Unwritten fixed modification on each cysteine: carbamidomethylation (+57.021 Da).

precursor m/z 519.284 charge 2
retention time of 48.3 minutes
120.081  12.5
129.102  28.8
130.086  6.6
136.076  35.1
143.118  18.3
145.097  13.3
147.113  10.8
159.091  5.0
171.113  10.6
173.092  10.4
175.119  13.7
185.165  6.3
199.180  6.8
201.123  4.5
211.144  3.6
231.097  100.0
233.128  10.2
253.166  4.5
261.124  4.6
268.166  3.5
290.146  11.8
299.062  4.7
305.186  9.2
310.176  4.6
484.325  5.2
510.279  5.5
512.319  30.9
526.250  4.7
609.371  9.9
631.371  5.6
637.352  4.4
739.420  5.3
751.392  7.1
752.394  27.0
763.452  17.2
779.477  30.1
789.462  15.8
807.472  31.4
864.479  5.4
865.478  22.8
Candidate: TAIGSFGGSLK
ID confidence: highly likely
Mods: none
Elemental formula: C46H76N12O15
Theoretical neutral mass: 1036.5553 Da
Share of listed intensity explained: 25%
Order taken from the database: T1-A2, G4-L10
Marked peaks: 147.11 (y1 +K), 752.39 (y8), 865.48 (y9 +I), 173.09 (b2 +TA), 129.10 (y1-H2O), 130.09 (y1-NH3), 268.17 (b3-H2O), 145.10 (a2), 510.28 (prec-H2O 2+), 120.08 (F immonium)

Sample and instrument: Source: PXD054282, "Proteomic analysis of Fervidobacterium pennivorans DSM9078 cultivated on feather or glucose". Species: Fervidobacterium pennivorans DSM 9078. Recorded for this sample: strain: DSM 9078; genome: CP003260. Digestion enzyme: trypsin. Recorded on Orbitrap Exploris 480.